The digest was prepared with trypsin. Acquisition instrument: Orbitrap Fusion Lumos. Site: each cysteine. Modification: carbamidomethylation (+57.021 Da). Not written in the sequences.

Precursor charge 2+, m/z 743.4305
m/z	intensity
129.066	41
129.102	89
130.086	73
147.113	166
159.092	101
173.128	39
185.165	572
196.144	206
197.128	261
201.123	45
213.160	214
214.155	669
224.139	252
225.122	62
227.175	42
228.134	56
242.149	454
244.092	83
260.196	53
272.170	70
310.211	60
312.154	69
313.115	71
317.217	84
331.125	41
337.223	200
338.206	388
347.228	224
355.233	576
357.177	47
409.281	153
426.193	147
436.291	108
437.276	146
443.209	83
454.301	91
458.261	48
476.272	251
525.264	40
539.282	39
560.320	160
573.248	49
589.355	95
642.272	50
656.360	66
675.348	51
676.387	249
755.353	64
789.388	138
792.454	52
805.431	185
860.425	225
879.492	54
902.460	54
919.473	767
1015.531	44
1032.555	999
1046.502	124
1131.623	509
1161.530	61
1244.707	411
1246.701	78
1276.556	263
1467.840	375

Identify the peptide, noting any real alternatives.
QLLVINESIESIK
Confidence: 0.99
Next best: none found

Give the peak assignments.
1032.555 = y9, 919.473 = y8, 214.155 = a2, 355.233 = b3, 185.165 = internal-LV-CO, 1131.623 = y10, 242.149 = b2, 1244.707 = y11, 338.206 = b3-NH3, 224.139 = b2-H2O, 476.272 = y4, 676.387 = y6, 347.228 = y3, 213.160 = internal-LV, 337.223 = b3-H2O, 805.431 = y7, 147.113 = y1, 437.276 = b4-NH3, 436.291 = b4-H2O, 589.355 = y5, 454.301 = b4, 129.102 = y1-H2O, 244.092 = internal-NE, 130.086 = y1-NH3, 313.115 = internal-NES-H2O, 225.122 = b2-NH3, 228.134 = internal-IN, 879.492 = b8-H2O, 260.196 = y2, 792.454 = b7-H2O, 458.261 = y4-H2O, 357.177 = internal-INE, 201.123 = internal-SI, 1015.531 = y9-NH3, 227.175 = internal-LL, 331.125 = internal-NES, 173.128 = internal-SI-CO

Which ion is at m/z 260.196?
m/z 260.196: y2, the last 2 residues (IK), charge 1+.